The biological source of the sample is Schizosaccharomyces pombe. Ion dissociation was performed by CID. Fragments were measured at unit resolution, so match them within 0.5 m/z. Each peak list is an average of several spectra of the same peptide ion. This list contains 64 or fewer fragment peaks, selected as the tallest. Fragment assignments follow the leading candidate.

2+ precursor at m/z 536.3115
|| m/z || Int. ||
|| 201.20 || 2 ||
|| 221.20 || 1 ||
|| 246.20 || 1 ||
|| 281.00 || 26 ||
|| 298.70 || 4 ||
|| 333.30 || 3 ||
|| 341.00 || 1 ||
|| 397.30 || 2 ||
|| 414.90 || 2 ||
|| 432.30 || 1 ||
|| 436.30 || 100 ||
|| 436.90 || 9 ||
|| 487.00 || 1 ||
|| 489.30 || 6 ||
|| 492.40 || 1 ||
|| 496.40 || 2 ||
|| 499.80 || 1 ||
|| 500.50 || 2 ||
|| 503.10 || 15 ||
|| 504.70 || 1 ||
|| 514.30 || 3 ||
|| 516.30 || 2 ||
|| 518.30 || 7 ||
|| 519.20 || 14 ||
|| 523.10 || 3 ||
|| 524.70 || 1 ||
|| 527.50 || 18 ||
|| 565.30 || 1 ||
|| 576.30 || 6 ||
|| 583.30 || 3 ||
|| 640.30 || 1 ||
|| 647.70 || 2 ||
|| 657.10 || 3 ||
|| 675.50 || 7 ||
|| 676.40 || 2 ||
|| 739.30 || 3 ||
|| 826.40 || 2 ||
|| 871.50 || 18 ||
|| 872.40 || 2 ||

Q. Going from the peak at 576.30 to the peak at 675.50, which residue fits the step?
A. A difference of 99.20 is observed; it matches valine (V), residue mass 99.07.

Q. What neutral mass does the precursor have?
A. The calculation (m/z − 1.00728) × 2 returns 1070.608 Da.

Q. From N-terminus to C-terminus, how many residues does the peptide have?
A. 11 residues long.

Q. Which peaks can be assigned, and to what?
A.
201.20  b(2)+
333.30  y(3)+
436.30  y(9)++
489.30  y(5)+
496.40  b(5)+
527.50  precursor-H2O++
576.30  y(6)+
583.30  b(6)+
675.50  y(7)+
676.40  y(7)+ isotope
739.30  b(8)+
871.50  y(9)+
872.40  y(9)+ isotope

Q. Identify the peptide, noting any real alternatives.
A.
- VTPVVSGVSAR | 99%

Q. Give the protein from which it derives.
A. Cell wall alpha-1,3-glucan synthase ags1 (ags1, Q9USK8), residues 1131 to 1141.

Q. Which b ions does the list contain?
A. b2, b5, b6 and b8.

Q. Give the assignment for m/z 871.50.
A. It is y(9)+ at m/z 871.50: the last 9 residues (PVVSGVSAR), charge 1+.

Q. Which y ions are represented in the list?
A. y3, y5, y6, y7 and y9.